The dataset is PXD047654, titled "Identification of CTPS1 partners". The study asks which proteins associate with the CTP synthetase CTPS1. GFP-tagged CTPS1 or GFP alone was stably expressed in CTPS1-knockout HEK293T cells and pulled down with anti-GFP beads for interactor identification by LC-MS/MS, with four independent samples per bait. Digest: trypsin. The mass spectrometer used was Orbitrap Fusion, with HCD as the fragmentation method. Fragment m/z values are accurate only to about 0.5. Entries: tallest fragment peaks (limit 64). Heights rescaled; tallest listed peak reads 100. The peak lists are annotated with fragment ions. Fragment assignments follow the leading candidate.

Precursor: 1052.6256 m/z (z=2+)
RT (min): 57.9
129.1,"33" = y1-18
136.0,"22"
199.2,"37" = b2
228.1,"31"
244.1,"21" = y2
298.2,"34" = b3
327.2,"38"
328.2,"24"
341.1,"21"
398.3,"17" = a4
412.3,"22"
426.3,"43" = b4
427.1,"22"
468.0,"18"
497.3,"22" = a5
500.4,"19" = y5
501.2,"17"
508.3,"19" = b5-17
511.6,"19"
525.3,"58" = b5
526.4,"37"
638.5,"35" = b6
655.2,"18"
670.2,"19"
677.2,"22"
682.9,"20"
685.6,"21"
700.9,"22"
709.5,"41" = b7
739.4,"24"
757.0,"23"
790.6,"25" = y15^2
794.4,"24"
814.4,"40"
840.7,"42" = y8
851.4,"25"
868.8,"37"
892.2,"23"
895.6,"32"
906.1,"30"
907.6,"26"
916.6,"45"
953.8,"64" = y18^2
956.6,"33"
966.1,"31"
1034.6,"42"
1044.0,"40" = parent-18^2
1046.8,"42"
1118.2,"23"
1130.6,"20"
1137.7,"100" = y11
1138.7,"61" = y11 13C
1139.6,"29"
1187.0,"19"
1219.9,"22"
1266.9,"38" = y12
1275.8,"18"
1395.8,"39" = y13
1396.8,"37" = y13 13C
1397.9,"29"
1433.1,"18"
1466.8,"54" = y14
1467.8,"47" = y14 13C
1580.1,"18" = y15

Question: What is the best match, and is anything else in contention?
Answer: VVVQVLAEEPEAVLKGAKPK, very strong, 99%

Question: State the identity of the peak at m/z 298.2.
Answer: m/z 298.2 is labelled b3, which refers to the first 3 residues (VVV), charge 1+.